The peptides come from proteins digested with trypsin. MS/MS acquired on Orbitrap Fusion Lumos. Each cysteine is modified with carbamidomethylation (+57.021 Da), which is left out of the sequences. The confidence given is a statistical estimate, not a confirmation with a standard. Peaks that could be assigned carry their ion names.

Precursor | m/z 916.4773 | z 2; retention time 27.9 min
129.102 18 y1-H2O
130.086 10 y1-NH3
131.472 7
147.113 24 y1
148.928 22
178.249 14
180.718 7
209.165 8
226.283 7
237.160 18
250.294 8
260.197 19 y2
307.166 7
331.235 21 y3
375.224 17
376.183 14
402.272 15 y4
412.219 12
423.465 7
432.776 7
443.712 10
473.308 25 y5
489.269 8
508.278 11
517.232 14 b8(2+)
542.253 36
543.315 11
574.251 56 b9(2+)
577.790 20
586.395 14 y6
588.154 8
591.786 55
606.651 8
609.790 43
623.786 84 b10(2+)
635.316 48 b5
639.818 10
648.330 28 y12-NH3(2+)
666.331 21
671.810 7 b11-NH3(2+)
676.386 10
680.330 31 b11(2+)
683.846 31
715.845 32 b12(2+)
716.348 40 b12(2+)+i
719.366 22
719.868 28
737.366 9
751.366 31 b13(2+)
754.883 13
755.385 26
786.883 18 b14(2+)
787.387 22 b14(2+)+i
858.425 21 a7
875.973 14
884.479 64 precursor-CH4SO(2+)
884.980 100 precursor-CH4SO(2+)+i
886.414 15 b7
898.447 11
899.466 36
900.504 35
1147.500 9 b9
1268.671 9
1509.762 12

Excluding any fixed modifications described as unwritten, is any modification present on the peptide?
Yes. Present: oxidation on M8.

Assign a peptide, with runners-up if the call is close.
RVYTDNHM[Oxidation]NVIAAALK - very strong

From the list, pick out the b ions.
b5, b7, b8, b9, b10, b11, b12, b13 and b14.

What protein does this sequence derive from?
Tryptophanase (CLI71_07880, A0A0H5BLG8), residues 410 to 425 (other genes whose proteins hold it: 1).